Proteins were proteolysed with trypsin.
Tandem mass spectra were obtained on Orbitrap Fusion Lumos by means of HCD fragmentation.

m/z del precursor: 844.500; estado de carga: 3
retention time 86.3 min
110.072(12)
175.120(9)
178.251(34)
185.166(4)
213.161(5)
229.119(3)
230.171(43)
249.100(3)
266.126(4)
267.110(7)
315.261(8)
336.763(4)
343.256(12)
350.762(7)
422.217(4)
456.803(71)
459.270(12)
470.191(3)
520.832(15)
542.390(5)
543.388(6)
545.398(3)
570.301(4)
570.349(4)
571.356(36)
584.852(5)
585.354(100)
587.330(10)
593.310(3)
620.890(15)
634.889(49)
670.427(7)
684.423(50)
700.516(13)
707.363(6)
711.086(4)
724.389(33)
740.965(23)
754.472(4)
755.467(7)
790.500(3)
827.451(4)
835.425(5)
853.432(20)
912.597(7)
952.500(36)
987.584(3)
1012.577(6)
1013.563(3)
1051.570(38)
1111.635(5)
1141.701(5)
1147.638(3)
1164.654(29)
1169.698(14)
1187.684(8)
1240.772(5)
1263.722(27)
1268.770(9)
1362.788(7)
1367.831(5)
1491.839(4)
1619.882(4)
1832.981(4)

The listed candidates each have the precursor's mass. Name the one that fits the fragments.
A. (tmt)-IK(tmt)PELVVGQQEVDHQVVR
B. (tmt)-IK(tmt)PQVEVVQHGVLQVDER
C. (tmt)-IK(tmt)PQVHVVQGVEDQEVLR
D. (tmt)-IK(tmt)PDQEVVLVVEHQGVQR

The answer is (tmt)-IK(tmt)PDQEVVLVVEHQGVQR, option D. Per candidate, the matched b and y ions number 4 for A, 4 for B, 4 for C and 26 for D.

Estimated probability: 99%
Peak labels:
110.07 imm H
175.12 y1
185.17 int. VL-CO
213.16 int. VL
229.12 int. EV
230.17 intact tag
249.10 int. EH-H2O
266.13 int. HQ
267.11 int. EH
315.26 a1
343.26 b1
350.76 b2^2+
422.22 int. HQGV
456.80 b4^2+
459.27 y4
470.19 int. PDQE
520.83 b5^2+
570.30 y5-NH3
570.35 int. K(tmt)PD
585.35 b6^2+
587.33 y5
634.89 b7^2+
684.42 b8^2+
700.52 b2
707.36 y6-NH3
724.39 y6
740.97 b9^2+
790.50 b10^2+
835.43 y7-H2O
853.43 y7
912.60 b4
952.50 y8
1051.57 y9
1141.70 a6
1147.64 y10-NH3
1164.65 y10
1169.70 b6
1240.77 a7
1263.72 y11
1268.77 b7
1362.79 y12
1367.83 b8
1491.84 y13
1619.88 y14